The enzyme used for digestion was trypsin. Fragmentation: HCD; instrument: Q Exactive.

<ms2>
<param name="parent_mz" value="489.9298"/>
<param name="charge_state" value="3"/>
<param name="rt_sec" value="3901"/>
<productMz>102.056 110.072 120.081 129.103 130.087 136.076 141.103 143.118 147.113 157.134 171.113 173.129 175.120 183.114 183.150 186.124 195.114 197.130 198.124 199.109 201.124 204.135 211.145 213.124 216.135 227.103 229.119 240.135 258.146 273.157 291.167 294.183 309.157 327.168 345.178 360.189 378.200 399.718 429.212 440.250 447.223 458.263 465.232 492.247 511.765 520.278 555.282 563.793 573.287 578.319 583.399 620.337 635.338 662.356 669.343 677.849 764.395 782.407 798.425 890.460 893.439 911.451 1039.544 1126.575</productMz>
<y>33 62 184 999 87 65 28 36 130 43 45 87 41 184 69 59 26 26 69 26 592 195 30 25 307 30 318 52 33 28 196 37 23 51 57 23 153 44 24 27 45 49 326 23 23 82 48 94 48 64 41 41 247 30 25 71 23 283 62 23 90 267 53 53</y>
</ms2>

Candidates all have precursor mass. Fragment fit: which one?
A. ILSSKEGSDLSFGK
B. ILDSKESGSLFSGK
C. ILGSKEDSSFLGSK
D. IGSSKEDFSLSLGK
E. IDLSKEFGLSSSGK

Select E (IDLSKEFGLSSSGK).

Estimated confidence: firm
Ions assigned:
129.103 → y1-H2O
201.124 → a2
465.232 → y5
229.119 → b2
216.135 → int SK
782.407 → y8
911.451 → y9
635.338 → y7
291.167 → y3
204.135 → y2
120.081 → imm F
378.200 → y4
147.113 → y1
563.793 → y11^2+
893.439 → y9-H2O
130.087 → y1-NH3
520.278 → y10^2+
677.849 → y13^2+
198.124 → int SK-H2O
578.319 → y6
186.124 → y2-H2O
345.178 → int SKE
1039.544 → y10
1126.575 → y11
240.135 → int KE-H2O
327.168 → int SKE-H2O
458.263 → int LSKE
555.282 → y11-NH3^2+
171.113 → int GL
447.223 → y5-H2O
620.337 → y12^2+
143.118 → int GL-CO
102.056 → imm E
258.146 → int KE
273.157 → y3-H2O
669.343 → b6-NH3
511.765 → y10-NH3^2+
764.395 → y8-H2O
890.460 → b8
360.189 → y4-H2O
492.247 → int SKEF